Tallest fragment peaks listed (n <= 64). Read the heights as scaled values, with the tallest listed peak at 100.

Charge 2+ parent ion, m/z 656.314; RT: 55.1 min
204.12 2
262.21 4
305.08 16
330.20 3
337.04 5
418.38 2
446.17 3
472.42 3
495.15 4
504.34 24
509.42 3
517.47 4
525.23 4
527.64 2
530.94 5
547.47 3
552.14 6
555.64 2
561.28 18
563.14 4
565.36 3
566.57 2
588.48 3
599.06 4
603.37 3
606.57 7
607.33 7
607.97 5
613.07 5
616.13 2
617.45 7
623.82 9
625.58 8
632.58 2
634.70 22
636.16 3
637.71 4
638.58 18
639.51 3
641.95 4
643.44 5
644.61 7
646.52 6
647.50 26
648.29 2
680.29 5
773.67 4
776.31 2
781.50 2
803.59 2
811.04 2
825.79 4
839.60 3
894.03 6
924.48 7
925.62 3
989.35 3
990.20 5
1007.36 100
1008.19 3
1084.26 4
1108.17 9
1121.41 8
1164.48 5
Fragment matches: 204.12 -> y2+; 565.36 -> y5+; 680.29 -> y6+; 1007.36 -> y9+; 504.34 -> y9++; 1121.41 -> y10+; 561.28 -> y10++; 1108.17 -> b9+; 305.08 -> y3+ or b2+; 647.50 -> prec-H2O++; 1008.19 -> y9+ iso1
Candidates, best first:
1) (carb)-FNPETDFLTGK (90%)
Modifications: carbamylation on the N-terminus
Chemical formula: C59H86N14O20
Bond coverage: 5 of 10
Protein match: Aconitate hydratase, mitochondrial (Aco2, Q99KI0)
Position in protein: 507-517
Protein's organism: Mus musculus
Order taken from the database: P3-T5, F7-T9, G10-K11

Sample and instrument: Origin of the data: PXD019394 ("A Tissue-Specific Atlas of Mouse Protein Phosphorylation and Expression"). The origin of the sample is Mus musculus. Experimental condition: run type: fraction series; material: testis; extract: phosphopeptides, SCX-IMAC enrichment; fraction: 3. Protein cleavage by trypsin. The instrument was LTQ Orbitrap, and the fragmentation method was CID. Fragment tolerance: 0.5 m/z.